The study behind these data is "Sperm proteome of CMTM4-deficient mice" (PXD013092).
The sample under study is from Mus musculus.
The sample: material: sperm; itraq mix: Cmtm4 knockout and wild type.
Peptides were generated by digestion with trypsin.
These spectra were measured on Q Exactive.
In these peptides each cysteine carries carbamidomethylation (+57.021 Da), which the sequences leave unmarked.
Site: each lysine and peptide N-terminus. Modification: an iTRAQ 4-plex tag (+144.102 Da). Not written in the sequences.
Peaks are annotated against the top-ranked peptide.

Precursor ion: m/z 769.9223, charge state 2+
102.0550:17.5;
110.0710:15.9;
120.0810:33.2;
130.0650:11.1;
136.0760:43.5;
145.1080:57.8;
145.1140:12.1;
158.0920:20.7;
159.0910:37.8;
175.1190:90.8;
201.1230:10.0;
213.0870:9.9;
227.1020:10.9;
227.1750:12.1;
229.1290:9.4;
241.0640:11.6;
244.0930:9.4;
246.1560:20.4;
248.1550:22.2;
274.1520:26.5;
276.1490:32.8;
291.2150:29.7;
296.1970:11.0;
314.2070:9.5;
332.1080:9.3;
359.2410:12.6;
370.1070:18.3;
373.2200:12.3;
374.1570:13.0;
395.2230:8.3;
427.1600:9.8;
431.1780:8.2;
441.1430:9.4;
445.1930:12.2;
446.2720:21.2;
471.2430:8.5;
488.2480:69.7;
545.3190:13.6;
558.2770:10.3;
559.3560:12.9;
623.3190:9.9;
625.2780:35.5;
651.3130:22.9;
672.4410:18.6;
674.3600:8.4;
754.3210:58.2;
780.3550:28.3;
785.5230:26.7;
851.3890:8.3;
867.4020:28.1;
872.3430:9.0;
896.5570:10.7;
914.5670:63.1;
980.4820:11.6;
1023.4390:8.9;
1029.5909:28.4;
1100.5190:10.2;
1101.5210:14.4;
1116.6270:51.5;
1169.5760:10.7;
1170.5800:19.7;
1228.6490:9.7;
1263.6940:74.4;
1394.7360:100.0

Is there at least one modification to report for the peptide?
No reportable modification.

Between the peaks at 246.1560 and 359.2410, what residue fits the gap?
The gap is 113.0850, which matches leucine or isoleucine (L/I), residue mass 113.0841.

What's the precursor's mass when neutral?
That works out to 1537.830 Da: (m/z − 1.00728) × 2.

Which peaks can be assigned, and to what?
y1 +R (175.1190), y2 +A (246.1560), y3 +L (359.2410), y4 +S (446.2720), y5 +L (559.3560), y6 +L (672.4410), y7 +I (785.5230), y8 +E (914.5670), y9 +D (1029.5909), y10 +S (1116.6270), y11 +F (1263.6940), b1 +M (276.1490), b4 +FSD (625.2780), b5 +E (754.3210), b6 +I (867.4020), b7 +L (980.4820), y1-NH3 (158.0920), y2-NH3 (229.1290), y8-H2O (896.5570), a1 (248.1550), a2 (395.2230), int. LS (201.1230), int. IL (227.1750), int. LLS-H2O (296.1970), int. LLS (314.2070), int. SDE (332.1080), int. SDEI (445.1930), int. DEIL (471.2430), imm. E (102.0550), imm. F (120.0810), intact tag (145.1080)

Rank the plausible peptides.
{"MFSDEILLSLAR": 0.99}

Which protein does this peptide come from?
Protein O-glucosyltransferase 3 (Poglut3, G5E897), residues 212 to 223.